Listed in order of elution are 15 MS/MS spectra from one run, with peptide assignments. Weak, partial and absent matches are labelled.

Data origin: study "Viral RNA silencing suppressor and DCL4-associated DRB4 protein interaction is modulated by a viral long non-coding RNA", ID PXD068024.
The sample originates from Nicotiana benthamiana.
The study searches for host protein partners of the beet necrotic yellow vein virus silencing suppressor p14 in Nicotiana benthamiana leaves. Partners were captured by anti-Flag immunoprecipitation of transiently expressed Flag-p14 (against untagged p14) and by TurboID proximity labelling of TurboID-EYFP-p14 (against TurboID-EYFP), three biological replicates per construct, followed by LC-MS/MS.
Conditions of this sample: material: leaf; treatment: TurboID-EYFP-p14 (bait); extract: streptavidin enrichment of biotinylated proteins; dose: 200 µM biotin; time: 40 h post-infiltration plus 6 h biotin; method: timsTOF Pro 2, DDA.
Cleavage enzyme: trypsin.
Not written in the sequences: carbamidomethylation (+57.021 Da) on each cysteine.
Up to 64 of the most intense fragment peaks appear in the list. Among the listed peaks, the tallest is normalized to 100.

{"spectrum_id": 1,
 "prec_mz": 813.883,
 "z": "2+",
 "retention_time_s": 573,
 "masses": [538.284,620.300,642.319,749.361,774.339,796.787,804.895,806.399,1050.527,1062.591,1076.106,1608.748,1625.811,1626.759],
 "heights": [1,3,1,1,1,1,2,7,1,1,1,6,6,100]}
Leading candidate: EVDYADKSVTENTR (prob. 90%)
Intensity explained: 84%
Fragment assignments: {"620.300": "y5", "642.319": "y11++", "749.361": "y13++", "806.399": "y7", "1626.759": "precursor"}

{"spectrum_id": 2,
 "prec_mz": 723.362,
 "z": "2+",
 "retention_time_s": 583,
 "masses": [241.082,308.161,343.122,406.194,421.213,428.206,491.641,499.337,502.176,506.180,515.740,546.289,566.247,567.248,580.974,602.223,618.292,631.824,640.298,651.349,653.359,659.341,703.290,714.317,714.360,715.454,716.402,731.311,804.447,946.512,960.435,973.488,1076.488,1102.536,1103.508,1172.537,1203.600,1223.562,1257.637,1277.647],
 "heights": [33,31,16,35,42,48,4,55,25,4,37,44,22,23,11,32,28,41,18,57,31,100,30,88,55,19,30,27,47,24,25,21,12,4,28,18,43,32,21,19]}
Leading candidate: ELTEEESEVRPK (prob. 70%)
Fragment assignments: {"499.337": "y4", "714.360": "precursor-H2O++", "731.311": "b6", "973.488": "y8", "1102.536": "y9", "1203.600": "y10"}

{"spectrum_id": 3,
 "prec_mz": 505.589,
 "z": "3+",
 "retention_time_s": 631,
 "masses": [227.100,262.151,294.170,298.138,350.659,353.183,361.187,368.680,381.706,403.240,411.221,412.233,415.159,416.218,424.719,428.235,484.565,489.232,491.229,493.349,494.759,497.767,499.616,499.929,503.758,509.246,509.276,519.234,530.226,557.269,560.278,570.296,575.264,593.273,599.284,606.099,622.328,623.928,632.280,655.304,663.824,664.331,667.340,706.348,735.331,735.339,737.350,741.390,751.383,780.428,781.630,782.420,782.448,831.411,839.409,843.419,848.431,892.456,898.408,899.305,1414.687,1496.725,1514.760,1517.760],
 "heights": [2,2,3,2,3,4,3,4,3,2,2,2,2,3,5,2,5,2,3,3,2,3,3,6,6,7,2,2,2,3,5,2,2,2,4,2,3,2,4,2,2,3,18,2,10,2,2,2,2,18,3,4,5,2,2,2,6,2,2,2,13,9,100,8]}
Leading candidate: HKENPELYTVER (prob. 40%)
Fragment assignments: {"381.706": "y6-H2O++", "424.719": "b7++", "491.229": "b4-H2O", "494.759": "y8-H2O++", "503.758": "y8++", "509.246": "b4", "667.340": "y5", "735.339": "b6", "780.428": "y6", "831.411": "b7-NH3", "848.431": "b7", "892.456": "y7-NH3", "1514.760": "precursor"}

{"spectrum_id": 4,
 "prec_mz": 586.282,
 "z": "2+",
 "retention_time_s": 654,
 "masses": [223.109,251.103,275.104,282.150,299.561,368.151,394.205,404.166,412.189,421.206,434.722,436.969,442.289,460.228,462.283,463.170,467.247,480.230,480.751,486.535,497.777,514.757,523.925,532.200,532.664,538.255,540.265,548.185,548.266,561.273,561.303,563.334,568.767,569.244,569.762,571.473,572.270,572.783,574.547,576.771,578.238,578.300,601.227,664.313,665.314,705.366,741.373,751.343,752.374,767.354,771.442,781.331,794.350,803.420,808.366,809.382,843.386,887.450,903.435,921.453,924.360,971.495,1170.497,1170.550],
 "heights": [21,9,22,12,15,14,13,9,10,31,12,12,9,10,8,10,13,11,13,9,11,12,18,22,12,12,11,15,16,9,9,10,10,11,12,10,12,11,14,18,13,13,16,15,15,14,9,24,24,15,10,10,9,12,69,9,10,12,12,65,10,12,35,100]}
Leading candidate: SYLGSSDEVSK (prob. 75%)
Fragment assignments: {"223.109": "a2", "251.103": "b2", "421.206": "b4", "664.313": "y6", "751.343": "y7", "808.366": "y8", "903.435": "y9-H2O", "921.453": "y9"}

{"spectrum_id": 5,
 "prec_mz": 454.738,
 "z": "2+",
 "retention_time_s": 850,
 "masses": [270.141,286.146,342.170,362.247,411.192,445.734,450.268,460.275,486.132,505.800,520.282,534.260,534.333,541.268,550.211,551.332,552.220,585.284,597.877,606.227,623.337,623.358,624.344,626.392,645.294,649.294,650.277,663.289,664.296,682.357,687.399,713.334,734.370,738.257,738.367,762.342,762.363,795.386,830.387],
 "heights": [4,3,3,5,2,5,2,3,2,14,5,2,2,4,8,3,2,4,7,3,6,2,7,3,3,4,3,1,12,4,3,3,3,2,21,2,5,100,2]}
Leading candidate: IGDYVDVK (prob. 95%)
Intensity explained: 54%
Fragment assignments: {"445.734": "precursor-H2O++", "460.275": "y4", "623.337": "y5", "663.289": "b6", "734.370": "a7", "738.367": "y6", "762.363": "b7", "795.386": "y7"}

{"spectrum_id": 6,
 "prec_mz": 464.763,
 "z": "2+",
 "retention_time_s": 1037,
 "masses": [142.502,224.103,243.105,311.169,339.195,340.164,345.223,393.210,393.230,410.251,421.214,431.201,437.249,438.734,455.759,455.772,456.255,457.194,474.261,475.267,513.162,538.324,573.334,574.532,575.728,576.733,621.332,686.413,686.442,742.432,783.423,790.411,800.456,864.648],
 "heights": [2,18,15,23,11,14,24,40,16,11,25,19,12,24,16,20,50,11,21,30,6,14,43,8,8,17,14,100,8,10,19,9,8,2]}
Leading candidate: QNLVEGLR (prob. 95%)
Intensity explained: 46%
Fragment assignments: {"243.105": "b2", "345.223": "y3", "437.249": "b4-H2O", "455.759": "precursor-H2O++", "456.255": "precursor-NH3++", "474.261": "y4", "573.334": "y5", "686.413": "y6", "783.423": "y7-NH3", "800.456": "y7"}

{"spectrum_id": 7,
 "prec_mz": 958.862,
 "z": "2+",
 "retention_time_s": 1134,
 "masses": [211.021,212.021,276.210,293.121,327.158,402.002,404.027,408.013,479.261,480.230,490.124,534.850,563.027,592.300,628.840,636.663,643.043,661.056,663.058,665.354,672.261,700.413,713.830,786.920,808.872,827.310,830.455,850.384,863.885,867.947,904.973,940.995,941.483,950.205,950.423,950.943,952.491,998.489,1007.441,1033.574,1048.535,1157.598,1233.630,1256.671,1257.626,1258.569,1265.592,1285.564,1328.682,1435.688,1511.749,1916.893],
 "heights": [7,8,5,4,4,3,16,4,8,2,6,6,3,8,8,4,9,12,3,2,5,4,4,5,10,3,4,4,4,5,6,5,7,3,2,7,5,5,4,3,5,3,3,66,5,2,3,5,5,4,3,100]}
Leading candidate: unassigned

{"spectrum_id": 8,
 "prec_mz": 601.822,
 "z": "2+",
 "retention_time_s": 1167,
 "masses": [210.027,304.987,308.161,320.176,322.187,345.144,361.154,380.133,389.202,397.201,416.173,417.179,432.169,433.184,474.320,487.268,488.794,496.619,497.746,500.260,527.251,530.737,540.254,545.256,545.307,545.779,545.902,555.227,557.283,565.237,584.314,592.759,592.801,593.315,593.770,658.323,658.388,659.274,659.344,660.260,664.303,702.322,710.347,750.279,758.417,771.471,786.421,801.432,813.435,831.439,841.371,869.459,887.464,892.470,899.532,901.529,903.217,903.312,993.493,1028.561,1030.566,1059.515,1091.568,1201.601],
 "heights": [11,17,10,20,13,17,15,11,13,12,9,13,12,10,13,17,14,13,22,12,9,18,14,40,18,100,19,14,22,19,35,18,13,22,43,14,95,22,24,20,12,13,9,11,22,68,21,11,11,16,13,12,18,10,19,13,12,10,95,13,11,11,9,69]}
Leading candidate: SSEQILEIQR (prob. 90%)
Intensity explained: 22%
Fragment assignments: {"432.169": "b4", "527.251": "b5-H2O", "545.256": "b5", "545.307": "y4", "593.315": "precursor-NH3++", "658.388": "y5", "771.471": "y6", "899.532": "y7", "1028.561": "y8"}

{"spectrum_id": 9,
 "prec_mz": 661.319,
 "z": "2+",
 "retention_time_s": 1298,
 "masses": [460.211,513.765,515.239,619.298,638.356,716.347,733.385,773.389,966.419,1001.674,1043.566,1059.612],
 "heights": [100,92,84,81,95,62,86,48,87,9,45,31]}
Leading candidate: MELSQALASDEK (prob. 30%)
Fragment assignments: {"460.211": "y4-H2O", "716.347": "y7-NH3", "733.385": "y7", "773.389": "b7"}

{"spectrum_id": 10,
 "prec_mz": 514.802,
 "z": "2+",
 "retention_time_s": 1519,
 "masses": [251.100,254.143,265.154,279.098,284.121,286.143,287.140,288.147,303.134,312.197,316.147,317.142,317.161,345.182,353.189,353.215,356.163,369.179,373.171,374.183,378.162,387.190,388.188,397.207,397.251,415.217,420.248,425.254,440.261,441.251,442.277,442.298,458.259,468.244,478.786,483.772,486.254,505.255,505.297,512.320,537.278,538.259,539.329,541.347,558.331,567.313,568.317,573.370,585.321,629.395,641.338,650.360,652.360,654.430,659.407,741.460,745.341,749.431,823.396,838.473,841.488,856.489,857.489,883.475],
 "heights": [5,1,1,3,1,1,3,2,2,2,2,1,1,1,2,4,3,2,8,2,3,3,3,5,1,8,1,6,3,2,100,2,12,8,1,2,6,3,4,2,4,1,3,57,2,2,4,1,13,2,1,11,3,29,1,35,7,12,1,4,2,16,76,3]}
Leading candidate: no reliable match

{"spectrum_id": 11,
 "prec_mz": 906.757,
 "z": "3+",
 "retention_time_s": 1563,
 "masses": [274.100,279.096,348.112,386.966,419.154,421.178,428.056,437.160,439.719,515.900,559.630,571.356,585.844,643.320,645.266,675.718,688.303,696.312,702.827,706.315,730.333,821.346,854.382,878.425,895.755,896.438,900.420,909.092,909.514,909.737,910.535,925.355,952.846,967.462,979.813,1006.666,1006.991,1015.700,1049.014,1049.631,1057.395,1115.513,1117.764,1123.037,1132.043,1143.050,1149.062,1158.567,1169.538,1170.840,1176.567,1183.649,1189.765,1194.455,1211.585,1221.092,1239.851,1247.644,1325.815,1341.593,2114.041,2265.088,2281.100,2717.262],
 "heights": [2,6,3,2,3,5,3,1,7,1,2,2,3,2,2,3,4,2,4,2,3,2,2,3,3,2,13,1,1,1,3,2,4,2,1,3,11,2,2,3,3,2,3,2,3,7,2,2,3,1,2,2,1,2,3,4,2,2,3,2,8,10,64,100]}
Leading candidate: unidentified

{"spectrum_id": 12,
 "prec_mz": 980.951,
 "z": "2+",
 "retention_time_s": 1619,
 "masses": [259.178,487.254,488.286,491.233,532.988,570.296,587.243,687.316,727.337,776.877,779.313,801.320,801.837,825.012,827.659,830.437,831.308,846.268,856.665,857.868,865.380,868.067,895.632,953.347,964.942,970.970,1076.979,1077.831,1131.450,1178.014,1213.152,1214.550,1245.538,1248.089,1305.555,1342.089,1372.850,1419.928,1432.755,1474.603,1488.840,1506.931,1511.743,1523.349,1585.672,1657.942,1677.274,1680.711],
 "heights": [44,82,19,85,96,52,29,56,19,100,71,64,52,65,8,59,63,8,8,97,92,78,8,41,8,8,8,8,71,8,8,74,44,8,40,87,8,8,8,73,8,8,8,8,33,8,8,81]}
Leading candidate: unidentified

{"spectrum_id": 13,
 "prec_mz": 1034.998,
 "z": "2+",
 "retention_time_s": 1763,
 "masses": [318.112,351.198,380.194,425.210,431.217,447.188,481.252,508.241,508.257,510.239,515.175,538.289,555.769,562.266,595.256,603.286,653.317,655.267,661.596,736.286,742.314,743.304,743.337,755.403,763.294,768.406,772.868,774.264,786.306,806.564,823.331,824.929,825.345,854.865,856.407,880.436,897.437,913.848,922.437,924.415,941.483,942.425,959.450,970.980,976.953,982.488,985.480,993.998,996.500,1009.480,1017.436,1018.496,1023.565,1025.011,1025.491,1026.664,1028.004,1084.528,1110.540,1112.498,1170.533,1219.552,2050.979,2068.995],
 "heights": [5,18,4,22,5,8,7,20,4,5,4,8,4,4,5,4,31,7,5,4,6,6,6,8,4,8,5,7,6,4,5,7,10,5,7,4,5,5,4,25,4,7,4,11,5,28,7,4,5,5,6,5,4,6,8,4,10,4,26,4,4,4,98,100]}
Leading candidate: KPGLEM[Oxidation]STVQSELDLSYR (prob. 50%)
Fragment assignments: {"425.210": "y3", "447.188": "int GLEM[Oxidation]", "538.289": "y4", "555.769": "y9++", "653.317": "y5", "772.868": "y13++", "922.437": "y16++", "941.483": "b9-H2O", "970.980": "y17++", "982.488": "y8", "1110.540": "y9"}

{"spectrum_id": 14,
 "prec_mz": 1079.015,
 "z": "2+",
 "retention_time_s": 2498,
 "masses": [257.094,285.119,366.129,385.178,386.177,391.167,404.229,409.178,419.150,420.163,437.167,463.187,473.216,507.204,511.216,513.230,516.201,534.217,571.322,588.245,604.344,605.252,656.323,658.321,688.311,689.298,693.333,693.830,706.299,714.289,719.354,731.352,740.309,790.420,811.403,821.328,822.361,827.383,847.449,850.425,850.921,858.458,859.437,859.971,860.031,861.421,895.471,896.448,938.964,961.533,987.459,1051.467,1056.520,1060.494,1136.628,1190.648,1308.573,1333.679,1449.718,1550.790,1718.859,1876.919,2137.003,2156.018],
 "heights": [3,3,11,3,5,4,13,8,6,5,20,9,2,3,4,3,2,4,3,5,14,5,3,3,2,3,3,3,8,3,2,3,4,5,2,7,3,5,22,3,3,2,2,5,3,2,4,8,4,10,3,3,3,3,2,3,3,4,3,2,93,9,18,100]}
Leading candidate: unknown
Several fragments fit a peptide of similar m/z: YDSAPATDGSGTALGWTVAWK/2 at m/z 1077.51, with b3 366.129, y3 404.229, b4 437.167, b5 534.217, y5 604.344, b6 605.252, b7 706.299, y6 790.420, b8 821.328, y7 847.449

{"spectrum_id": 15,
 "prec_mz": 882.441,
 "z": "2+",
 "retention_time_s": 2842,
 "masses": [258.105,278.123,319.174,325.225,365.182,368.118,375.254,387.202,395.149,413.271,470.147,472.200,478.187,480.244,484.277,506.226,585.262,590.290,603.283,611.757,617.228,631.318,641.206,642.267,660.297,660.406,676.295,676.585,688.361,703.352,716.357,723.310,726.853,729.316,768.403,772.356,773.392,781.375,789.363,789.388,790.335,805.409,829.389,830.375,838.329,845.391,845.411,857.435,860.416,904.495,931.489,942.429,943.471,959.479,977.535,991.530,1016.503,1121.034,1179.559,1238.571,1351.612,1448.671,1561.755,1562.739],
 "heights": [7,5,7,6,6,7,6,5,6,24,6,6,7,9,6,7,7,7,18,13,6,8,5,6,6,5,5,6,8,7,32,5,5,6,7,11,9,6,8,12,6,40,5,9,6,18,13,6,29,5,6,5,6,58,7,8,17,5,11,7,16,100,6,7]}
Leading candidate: unknown